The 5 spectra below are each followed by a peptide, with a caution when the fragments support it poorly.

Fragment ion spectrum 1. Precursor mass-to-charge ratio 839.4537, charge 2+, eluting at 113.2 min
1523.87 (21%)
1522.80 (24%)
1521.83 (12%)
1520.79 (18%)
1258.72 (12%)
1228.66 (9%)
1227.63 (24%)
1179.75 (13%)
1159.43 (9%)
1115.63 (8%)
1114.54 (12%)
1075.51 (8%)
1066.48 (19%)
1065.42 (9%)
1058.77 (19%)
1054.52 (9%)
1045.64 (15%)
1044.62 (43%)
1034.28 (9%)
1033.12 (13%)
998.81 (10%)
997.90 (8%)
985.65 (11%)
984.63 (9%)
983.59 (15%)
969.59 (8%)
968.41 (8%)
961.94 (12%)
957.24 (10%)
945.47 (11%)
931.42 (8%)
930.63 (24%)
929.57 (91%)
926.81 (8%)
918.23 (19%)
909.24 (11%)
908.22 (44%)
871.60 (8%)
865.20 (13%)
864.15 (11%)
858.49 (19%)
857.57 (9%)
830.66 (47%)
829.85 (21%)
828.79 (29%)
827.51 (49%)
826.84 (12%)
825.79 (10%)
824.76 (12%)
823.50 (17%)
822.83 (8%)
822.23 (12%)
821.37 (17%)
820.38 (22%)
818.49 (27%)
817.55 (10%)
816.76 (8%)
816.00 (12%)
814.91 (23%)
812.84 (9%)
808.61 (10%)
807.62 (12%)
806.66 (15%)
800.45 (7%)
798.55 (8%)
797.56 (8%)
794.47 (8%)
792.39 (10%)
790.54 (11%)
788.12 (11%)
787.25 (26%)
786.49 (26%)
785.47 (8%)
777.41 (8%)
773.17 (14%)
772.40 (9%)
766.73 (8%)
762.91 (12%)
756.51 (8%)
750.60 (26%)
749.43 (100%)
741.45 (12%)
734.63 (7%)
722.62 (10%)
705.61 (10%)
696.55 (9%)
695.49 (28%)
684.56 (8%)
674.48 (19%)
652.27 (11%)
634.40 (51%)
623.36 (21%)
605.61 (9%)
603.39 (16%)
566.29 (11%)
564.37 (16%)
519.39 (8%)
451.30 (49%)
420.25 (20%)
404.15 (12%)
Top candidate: (tmtpro)-DVDN(deam)AYMIK(tmtpro)
Reliability: near certain, 99%
Elemental formula: C62[13C]14H122N12[15N]4O23S | Calculated monoisotopic mass: 1676.8941 Da | Share of listed intensity explained: 39% | Measured neutral mass: 1676.893 Da | Order not shown by the fragments: none
Peak assignments:
- b1, 420.25
- y1, 451.30
- b2, 519.39
- y2, 564.37
- b3, 634.40
- y3, 695.49
- y3 13C, 696.55
- b4, 749.43
- b4 13C, 750.60
- b5, 820.38
- precursor-H2O^2, 830.66
- y4, 858.49
- y5, 929.57
- y5 13C, 930.63
- b6, 983.59
- b6 13C, 984.63
- y6, 1044.62
- y6 13C, 1045.64
- b7, 1114.54
- b7 13C, 1115.63
- b8, 1227.63
- b8 13C, 1228.66
- y8, 1258.72

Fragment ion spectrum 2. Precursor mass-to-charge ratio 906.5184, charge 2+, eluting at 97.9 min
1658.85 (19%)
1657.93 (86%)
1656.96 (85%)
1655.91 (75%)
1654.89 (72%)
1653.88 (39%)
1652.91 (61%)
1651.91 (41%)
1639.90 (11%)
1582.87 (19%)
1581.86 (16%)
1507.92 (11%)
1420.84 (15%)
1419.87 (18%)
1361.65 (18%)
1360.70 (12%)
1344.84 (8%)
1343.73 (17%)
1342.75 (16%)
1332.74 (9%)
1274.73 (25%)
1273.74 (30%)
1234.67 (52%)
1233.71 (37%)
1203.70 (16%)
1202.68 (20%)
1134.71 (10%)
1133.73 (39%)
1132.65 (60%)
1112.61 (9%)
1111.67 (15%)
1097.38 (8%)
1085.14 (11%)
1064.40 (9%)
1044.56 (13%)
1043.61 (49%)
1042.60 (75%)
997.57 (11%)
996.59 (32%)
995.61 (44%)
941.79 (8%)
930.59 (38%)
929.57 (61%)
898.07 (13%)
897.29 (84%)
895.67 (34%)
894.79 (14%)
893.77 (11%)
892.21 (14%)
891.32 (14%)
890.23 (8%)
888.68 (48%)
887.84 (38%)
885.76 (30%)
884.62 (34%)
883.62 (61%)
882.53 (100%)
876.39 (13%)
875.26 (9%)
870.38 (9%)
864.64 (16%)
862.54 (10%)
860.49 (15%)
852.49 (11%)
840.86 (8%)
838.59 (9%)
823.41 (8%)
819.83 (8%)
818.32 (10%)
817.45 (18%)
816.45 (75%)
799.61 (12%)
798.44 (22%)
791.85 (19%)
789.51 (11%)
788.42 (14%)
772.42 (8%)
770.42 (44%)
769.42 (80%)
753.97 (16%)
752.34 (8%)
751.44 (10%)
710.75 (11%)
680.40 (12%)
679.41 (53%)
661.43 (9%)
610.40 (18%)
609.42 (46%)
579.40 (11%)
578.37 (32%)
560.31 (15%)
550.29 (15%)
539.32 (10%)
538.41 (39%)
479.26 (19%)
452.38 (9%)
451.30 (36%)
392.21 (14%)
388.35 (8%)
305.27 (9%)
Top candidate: (tmtpro)-SSVTHLLC(cam)ASK(tmtpro) at M+1
Reliability: near certain, 99%
Elemental formula: C66[13C]14H137N17[15N]4O23S | Calculated monoisotopic mass: 1810.0268 Da | Share of listed intensity explained: 54% | Measured neutral mass: 1811.022 Da (M+1 peak) | Order not shown by the fragments: none
Peak assignments:
- b1, 392.21
- y1 or a2, 451.30
- b2, 479.26
- y2, 538.41
- y2 13C, 539.32
- a3, 550.29
- b3-H2O, 560.31
- b3, 578.37
- b3 13C, 579.40
- y3, 609.42
- y3 13C, 610.40
- b4-H2O, 661.43
- b4, 679.41
- b4 13C, 680.40
- y4-H2O, 751.44
- y4, 769.42
- y4 13C, 770.42
- b5-H2O, 798.44
- b5-H2O 13C, 799.61
- b5, 816.45
- b5 13C, 817.45
- y5, 882.53
- y5 13C, 883.62
- precursor-H2O^2, 897.29
- b6, 929.57
- b6 13C, 930.59
- y6, 995.61
- y6 13C, 996.59
- b7, 1042.60
- b7 13C, 1043.61
- y7, 1132.65
- y7 13C, 1133.73
- b8, 1202.68
- b8 13C, 1203.70
- y8, 1233.71
- b9, 1273.74
- b9 13C, 1274.73
- y9, 1332.74
- b10-H2O, 1342.75
- b10, 1360.70
- y10, 1419.87
- y10 13C, 1420.84

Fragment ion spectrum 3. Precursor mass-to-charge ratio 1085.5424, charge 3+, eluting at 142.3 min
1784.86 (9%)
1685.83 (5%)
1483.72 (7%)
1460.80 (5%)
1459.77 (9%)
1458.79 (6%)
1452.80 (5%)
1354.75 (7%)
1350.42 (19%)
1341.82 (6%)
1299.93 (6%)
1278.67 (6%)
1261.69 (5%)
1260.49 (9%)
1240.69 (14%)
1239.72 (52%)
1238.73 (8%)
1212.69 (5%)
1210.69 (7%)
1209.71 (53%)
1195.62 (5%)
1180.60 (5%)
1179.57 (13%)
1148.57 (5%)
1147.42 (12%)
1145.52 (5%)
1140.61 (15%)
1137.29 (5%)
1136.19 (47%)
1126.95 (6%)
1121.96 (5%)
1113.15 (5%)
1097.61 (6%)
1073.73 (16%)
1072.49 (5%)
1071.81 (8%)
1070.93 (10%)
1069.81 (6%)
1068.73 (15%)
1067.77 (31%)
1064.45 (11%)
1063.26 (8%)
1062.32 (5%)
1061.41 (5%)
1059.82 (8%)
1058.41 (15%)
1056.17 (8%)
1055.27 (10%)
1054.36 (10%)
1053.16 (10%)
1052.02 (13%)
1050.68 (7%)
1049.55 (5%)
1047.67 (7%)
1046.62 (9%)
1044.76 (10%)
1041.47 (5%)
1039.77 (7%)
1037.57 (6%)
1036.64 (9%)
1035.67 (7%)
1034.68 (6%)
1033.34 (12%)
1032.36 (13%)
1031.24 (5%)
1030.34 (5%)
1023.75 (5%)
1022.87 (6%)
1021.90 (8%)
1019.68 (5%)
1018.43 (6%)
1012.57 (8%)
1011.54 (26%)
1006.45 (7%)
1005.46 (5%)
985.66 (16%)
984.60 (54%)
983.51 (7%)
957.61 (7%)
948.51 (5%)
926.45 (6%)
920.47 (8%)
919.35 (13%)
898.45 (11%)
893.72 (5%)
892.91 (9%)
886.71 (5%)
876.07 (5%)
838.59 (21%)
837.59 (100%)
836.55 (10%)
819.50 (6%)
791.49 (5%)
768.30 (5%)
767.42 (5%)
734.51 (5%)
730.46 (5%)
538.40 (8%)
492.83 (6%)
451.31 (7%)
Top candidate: (tmtpro)-N(deam)YSEVIEVDESDVEEDIFPTTSK(tmtpro)
Reliability: very likely, 90%
Elemental formula: C130[13C]14H222N26[15N]4O54 | Calculated monoisotopic mass: 3253.5899 Da | Share of listed intensity explained: 53% | Measured neutral mass: 3253.605 Da | Order not shown by the fragments: N1-V5, S11-D12, P19-T21
Peak assignments:
- y1, 451.31
- y6^2, 492.83
- y2, 538.40
- y5-H2O, 819.50
- y5, 837.59
- y5 13C, 838.59
- y13^2, 886.71
- b13^2, 892.91
- b5, 898.45
- b14-H2O^2, 948.51
- b14^2, 957.61
- y6, 984.60
- y6 13C, 985.66
- b6, 1011.54
- b6 13C, 1012.57
- b15^2, 1021.90
- y16^2, 1058.41
- y7, 1097.61
- b17^2, 1136.19
- b7, 1140.61
- y18^2, 1179.57
- b18^2, 1209.71
- y8, 1212.69
- b8, 1239.72
- b8 13C, 1240.69
- y9, 1341.82
- b21-H2O^2, 1350.42
- b9, 1354.75
- y10-H2O, 1452.80
- b10, 1483.72
- b12, 1685.83
- b13, 1784.86

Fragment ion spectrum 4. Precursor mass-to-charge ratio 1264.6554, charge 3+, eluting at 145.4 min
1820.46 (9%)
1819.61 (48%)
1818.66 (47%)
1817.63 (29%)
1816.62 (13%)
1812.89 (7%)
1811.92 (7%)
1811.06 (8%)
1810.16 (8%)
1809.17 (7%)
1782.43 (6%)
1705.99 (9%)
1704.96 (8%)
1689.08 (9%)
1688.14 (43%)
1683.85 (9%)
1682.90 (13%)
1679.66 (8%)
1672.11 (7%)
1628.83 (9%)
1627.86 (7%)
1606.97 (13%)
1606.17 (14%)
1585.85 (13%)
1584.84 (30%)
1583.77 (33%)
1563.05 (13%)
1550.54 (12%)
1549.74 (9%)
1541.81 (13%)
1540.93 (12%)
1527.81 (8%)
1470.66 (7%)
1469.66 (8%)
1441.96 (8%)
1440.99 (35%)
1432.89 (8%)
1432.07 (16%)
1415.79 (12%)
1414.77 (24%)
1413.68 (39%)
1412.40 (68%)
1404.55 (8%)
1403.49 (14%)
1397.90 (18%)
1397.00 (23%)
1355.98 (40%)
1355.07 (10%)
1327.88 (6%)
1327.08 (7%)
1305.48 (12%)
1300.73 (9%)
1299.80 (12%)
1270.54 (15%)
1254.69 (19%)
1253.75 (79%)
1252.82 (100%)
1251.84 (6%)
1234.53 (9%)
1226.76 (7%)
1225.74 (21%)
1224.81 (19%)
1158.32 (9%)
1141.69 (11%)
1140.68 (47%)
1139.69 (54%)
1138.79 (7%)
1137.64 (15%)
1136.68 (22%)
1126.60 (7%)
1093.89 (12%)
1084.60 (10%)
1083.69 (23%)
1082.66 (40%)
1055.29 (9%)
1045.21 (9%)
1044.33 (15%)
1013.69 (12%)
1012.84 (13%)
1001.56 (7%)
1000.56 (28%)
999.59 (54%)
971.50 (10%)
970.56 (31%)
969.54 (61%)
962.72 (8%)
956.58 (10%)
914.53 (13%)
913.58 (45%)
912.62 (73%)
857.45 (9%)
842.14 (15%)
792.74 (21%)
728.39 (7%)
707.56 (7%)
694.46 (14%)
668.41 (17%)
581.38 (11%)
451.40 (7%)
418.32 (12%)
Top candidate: (tmtpro)-IYLC(cam)DIGIPQQ(deam)VFQEVGINYHSPFGC(cam)K(tmtpro)
Reliability: long shot, 35%
Other possibilities: (tmtpro)-IYLC(cam)DIGIPQQVFQEVGIN(deam)YHSPFGC(cam)K(tmtpro), long shot, 30%; (tmtpro)-IYLC(cam)DIGIPQ(deam)QVFQEVGINYHSPFGC(cam)K(tmtpro), long shot, 15%; (tmtpro)-IYLC(cam)DIGIPQQVFQ(deam)EVGINYHSPFGC(cam)K(tmtpro), long shot, 5%
Measured neutral mass: 3790.944 Da
Peak assignments for the leading candidate:
- b1, 418.32
- y1, 451.40
- b2, 581.38
- y3, 668.41
- b3, 694.46
- y9^2, 707.56
- y11^2, 792.74
- y5, 912.62
- y5 13C, 913.58
- b5, 969.54
- y6, 999.59
- y6 13C, 1000.56
- y15^2, 1044.33
- b6, 1082.66
- b6 13C, 1083.69
- y16^2, 1093.89
- y7, 1136.68
- y7 13C, 1137.64
- b7, 1139.69
- b7 13C, 1140.68
- y17^2, 1158.32
- b8, 1252.82
- b8 13C, 1253.75
- y8, 1299.80
- y8 13C, 1300.73
- y21^2, 1355.98
- y22^2, 1412.40
- y9, 1413.68
- y9 13C, 1414.77
- b22^2, 1440.99
- y23^2, 1469.66
- y24-H2O^2, 1540.93
- y24^2, 1549.74
- b24^2, 1563.05
- y11, 1583.77
- y11 13C, 1584.84
- y12, 1682.90
- y12 13C, 1683.85
- y26^2, 1688.14

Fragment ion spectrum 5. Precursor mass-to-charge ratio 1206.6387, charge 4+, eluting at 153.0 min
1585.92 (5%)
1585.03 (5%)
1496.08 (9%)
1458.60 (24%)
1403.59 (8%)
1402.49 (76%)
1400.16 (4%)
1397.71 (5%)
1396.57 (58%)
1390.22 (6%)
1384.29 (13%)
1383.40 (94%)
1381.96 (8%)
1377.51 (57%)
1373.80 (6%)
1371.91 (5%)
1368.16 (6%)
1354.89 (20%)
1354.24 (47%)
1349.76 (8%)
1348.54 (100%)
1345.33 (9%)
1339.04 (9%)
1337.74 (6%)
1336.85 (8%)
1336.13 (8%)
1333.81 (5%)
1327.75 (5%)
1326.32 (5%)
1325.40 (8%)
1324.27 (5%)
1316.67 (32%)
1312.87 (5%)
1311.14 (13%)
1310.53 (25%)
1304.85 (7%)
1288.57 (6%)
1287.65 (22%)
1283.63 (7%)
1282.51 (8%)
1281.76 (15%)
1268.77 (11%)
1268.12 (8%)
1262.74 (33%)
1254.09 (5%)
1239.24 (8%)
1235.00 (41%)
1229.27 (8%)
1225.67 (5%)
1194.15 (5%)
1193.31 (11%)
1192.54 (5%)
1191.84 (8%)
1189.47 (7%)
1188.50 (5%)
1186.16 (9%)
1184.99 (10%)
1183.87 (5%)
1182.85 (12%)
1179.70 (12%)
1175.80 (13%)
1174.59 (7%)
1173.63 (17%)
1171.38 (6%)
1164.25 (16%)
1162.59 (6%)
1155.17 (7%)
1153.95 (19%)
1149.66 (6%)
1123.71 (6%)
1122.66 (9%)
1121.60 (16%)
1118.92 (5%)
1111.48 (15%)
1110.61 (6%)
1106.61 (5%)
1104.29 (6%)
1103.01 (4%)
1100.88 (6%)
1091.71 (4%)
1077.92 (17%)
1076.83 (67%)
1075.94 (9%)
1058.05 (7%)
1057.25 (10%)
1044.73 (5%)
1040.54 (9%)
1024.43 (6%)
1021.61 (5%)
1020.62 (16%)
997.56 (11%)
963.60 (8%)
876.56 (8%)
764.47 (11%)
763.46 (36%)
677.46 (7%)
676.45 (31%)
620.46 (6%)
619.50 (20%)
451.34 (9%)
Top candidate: (tmtpro)-TNIYLDEEGHQK(tmtpro)DPDIGDLLDQLVEEITGSLSGPAK(tmtpro) at M+1
Reliability: toss-up, 60%
Other possibilities: (tmtpro)-TNIYLDEEGHQ(deam)K(tmtpro)DPDIGDLLDQLVEEITGSLSGPAK(tmtpro), long shot, 20%; (tmtpro)-TN(deam)IYLDEEGHQK(tmtpro)DPDIGDLLDQLVEEITGSLSGPAK(tmtpro), long shot, 15%
Measured neutral mass: 4822.526 Da (M+1 peak)
Peak assignments for the leading candidate:
- y1, 451.34
- y3, 619.50
- y3 13C, 620.46
- y4, 676.45
- y4 13C, 677.46
- y5, 763.46
- y5 13C, 764.47
- y6, 876.56
- y7, 963.60
- y8, 1020.62
- y8 13C, 1021.61
- b22^3, 1040.54
- b13^2, 1076.83
- y9, 1121.60
- y9 13C, 1122.66
- y20^2, 1173.63
- b15^2, 1182.85
- y10 or b27^3, 1235.00
- b16^2, 1239.24
- b8, 1282.51
- b8 13C, 1283.63
- y22^2 or b29^3, 1287.65
- b18^2, 1325.40
- b31^3, 1354.24
- b19^2, 1381.96
- b32^3, 1383.40
- b33^3, 1402.49
- b21^2, 1496.08

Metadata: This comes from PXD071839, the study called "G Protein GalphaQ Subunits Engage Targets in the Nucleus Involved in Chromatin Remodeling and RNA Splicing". Taxon: Homo sapiens. Experimental condition: strain: HEK293A; material: cells; extract: streptavidin pulldown of biotinylated proteins; multiplexed conditions: Galphaq(Q209L)-TurboID, Galphaq(wild type)-TurboID, TurboID-CaaX control. Proteolysis: trypsin. The fragmentation method was CID, and the measurements were made on Orbitrap Fusion. Fragment masses are of low resolution, good to about 0.5 m/z.